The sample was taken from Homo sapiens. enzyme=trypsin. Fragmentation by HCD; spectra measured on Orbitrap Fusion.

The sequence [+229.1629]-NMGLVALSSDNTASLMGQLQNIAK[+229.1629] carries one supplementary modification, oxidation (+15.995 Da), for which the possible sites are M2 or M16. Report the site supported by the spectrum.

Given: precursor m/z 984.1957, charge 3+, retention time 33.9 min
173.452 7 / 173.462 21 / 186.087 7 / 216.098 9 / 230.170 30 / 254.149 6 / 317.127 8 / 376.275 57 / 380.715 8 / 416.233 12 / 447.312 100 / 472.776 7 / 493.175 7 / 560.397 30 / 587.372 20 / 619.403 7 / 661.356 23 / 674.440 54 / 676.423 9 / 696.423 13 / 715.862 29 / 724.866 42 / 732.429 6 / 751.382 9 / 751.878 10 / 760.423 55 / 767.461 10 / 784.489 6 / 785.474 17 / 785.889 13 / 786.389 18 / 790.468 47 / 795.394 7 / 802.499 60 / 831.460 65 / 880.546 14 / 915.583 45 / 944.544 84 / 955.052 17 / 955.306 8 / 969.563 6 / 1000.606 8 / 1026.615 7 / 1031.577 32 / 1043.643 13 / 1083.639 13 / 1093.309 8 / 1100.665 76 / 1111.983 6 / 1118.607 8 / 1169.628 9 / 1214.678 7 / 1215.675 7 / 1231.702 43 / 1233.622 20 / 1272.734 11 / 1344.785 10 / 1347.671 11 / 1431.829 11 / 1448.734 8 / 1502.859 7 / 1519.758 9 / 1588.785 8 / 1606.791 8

The peptide is [+229.1629]-NM[+15.9949]GLVALSSDNTASLMGQLQNIAK[+229.1629], with the modification on M2. A fit to b5 at 760.423, b6 at 831.460 and b7 at 944.544 is obtained with M2 and not with M16.

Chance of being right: 99%
Fragment ions: 186.087 -> int. GQ, 216.098 -> int. NT, 230.170 -> intact tag, 317.127 -> int. MGQ, 376.275 -> y1, 447.312 -> y2, 560.397 -> y3, 661.356 -> b4, 674.440 -> y4, 696.423 -> b5-CH4SO, 732.429 -> a5, 760.423 -> b5, 767.461 -> b6-CH4SO, 785.474 -> y5-NH3, 802.499 -> y5, 831.460 -> b6, 880.546 -> b7-CH4SO, 915.583 -> y6, 944.544 -> b7, 1026.615 -> y7-NH3, 1031.577 -> b8, 1043.643 -> y7, 1083.639 -> y8-NH3, 1100.665 -> y8, 1118.607 -> b9, 1214.678 -> y9-NH3, 1215.675 -> y9-NH3 isotope, 1231.702 -> y9, 1344.785 -> y10, 1347.671 -> b11, 1431.829 -> y11, 1448.734 -> b12, 1502.859 -> y12, 1519.758 -> b13, 1588.785 -> b14-H2O, 1606.791 -> b14